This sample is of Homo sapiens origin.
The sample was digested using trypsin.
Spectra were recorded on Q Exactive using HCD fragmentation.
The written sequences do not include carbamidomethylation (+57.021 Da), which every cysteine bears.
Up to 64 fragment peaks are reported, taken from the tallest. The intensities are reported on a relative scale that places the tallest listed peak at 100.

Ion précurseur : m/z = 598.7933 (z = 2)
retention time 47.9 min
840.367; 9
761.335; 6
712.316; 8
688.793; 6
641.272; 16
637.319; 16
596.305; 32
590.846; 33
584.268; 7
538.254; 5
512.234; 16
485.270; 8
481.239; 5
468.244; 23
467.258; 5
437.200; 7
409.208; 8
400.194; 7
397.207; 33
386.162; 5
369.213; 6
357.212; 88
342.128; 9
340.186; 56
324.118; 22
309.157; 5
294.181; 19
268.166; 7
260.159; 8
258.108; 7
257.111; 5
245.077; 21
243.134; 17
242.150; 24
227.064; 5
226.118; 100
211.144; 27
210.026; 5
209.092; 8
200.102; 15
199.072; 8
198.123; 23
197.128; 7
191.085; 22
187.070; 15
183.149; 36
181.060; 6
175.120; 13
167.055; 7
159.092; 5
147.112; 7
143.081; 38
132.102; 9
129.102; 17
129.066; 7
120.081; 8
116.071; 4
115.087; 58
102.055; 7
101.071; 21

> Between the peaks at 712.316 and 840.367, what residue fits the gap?
For a gap of 128.051, the match is glutamine (Q), with residue mass 128.059.

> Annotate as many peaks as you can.
| m/z | ion |
|---|---|
| 132.102 | y1+ |
| 260.159 | y2+ |
| 357.212 | y3+ |
| 485.270 | y4+ |
| 245.077 | b2+ |
| 342.128 | b3+ |
| 512.234 | b5+ |
| 641.272 | b6+ |
| 712.316 | b7+ |
| 840.367 | b8+ |
| 242.150 | y2-H2O+ |
| 243.134 | y2-NH3+ |
| 340.186 | y3-NH3+ |
| 467.258 | y4-H2O+ |
| 468.244 | y4-NH3+ |
| 227.064 | b2-H2O+ |
| 324.118 | b3-H2O+ |
| 437.200 | b4-H2O+ |
| 102.055 | a1+ |
| 258.108 | GEA internal |
| 268.166 | PLG internal |
| 397.207 | PLGE internal |
| 596.305 | PLGEAQ internal |
| 101.071 | imm. Q |

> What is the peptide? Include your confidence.
EDPLGEAQPQI [near certain]

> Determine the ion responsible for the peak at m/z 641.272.
m/z 641.272 is labelled b6+, which refers to the first 6 residues (EDPLGE), charge 1+.

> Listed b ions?
b2, b3, b5, b6, b7 and b8.

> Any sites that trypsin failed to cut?
Zero missed sites.